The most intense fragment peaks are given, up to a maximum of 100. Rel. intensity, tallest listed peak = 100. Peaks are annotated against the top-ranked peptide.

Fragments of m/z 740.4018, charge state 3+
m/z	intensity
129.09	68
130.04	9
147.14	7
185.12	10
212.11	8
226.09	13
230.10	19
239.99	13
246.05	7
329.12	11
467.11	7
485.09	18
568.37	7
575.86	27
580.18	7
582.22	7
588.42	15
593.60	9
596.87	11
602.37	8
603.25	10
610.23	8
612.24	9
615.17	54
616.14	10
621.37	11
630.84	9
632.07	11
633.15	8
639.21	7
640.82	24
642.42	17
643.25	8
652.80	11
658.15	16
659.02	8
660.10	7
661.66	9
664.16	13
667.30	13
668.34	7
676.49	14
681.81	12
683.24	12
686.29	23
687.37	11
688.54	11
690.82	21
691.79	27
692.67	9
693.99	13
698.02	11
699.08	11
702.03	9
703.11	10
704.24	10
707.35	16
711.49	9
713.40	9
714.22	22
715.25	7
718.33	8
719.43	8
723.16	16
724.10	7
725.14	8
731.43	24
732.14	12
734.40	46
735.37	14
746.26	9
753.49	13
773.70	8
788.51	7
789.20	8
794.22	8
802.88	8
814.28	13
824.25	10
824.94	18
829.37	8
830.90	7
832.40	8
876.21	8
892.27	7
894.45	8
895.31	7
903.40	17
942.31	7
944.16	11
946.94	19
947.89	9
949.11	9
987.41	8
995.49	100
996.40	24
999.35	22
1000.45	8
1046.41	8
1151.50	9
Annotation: 995.49: y21++, 615.17: y6, 734.40: parent-H2O+++, 640.82: y13++, 686.29: y7 or a8, 999.35: y10, 714.22: b8, 230.10: b2, 946.94: y20++, 903.40: y19++, 814.28: y8, 753.49: y15++, 824.25: y17++, 616.14: y6 isotope, 802.88: b17++, 1000.45: y10 isotope, 1046.41: y22++, 212.11: b2-H2O, 715.25: b8 isotope, 942.31: y9, 639.21: b14++
Sequence: KTPSSAAAPKPAIGQQAPASGQR (firm)
Modified residues: none
Molecular formula: C94H159N31O31
Theoretical neutral mass: 2218.1818 Da
Precursor mass error: +0.8 ppm
Matched intensity: 32%
Cleavages seen: 11 of 22
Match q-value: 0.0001
From protein: CP60 (Map60, Q24147)
Location: 200-222
Neutral mass: 2218.184 Da

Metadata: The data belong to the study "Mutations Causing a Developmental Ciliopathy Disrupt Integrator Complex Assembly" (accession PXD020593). Species listed for the study: Drosophila melanogaster and Homo sapiens. Sample details: strain: S2. Proteins were proteolysed with trypsin. The measurements were made on Orbitrap Fusion. MS2 resolution: low (0.5 m/z tolerance).